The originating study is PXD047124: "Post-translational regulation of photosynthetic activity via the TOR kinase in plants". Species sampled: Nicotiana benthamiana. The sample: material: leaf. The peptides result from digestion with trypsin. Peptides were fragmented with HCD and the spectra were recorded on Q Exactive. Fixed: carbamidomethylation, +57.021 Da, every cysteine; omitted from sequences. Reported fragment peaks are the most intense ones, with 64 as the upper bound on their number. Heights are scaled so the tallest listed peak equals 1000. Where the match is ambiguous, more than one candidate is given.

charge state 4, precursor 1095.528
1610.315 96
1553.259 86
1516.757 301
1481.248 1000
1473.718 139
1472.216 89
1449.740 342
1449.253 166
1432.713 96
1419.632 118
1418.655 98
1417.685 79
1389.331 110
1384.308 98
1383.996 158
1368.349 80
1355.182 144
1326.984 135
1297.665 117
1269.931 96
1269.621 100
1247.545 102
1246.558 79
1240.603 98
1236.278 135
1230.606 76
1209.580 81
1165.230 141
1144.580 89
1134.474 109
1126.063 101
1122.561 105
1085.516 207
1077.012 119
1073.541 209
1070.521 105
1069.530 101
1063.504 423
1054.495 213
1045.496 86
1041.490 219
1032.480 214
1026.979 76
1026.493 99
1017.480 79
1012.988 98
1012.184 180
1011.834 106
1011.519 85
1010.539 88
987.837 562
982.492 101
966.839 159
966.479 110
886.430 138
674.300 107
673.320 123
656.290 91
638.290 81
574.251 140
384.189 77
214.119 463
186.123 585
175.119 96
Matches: {"NVSTGDVNVEM[Oxidation]NAAPGVDLTQLLNNM[Oxidation]RSQYEQLAEQNRK": "90%"}
Molecular formula: C180H296N56O67S2
Calculated monoisotopic mass: 4378.0918 Da
Matched intensity: 46%
Bonds covered: 11 of 38
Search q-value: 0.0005
Protein match: Keratin, type I cytoskeletal 10 (KRT10, P13645)
Measured neutral mass: 4378.083 Da
Interpreted peaks: 186.123 (a2), 214.119 (b2), 384.189 (b4-H2O), 574.251 (b6), 656.290 (b7-NH3), 673.320 (b7), 886.430 (b9), 987.837 (y25+++), 1011.519 (y26+++), 1012.988 (y16++), 1069.530 (y17++), 1126.063 (y18++), 1165.230 (y30+++), 1236.278 (y32+++), 1240.603 (y20++), 1389.331 (y37+++), 1432.713 (y24++), 1449.253 (y25-CH4SO++), 1472.216 (y25-H2O++), 1481.248 (y25++), 1516.757 (y26++)